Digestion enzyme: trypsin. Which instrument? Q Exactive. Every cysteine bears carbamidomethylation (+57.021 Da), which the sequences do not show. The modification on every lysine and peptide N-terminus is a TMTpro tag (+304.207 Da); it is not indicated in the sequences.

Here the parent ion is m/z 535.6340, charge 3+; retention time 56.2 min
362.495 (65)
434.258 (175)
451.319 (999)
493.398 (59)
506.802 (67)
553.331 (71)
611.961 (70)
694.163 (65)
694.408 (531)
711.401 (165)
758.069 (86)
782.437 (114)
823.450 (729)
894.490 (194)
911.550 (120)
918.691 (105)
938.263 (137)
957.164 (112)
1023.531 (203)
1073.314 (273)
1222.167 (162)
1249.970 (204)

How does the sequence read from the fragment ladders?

Precursor m/z 535.6340, charge 3+, neutral mass 1603.880 Da.

In the y series, reading runs from the C-terminus and begins at water plus a proton (19.018):
y1 451.319: +432.301 = K(+304.21)
y3 711.401: +260.082 = a mass that would fit E + M
y4 782.437: +71.036 = A
From the last y ion up to MH+: 822.45 = residues left unassigned

b ladder (N-terminus first), start = proton (1.007):
b1 434.258: +433.251 = E with the terminal +304.21
b3 694.408: +260.150 = a mass that would fit F + L/I
b4 823.450: +129.042 = E
b5 894.490: +71.040 = A
b6 1023.531: +129.041 = E
MH+ - H2O - last b ion: 563.35 = a mass that would fit K(+304.21) + M

Across the two ladders, b 1023.531 to the complement of y 451.319: 131.04 = M

That gives E{260.150}EAEMK; these steps do not settle the rest.

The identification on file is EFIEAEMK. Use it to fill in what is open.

260.150 = FI (calculated 260.152)
Calculated mass 1603.878 Da; observed 1603.880 Da.

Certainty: 0.99
Fragment ions:
| m/z | ion |
|---|---|
| 451.319 | y1 |
| 823.450 | b4 |
| 694.408 | b3 |
| 1023.531 | b6 |
| 894.490 | b5 |
| 434.258 | b1 |
| 711.401 | y3 |
| 782.437 | y4 |
| 553.331 | a2 |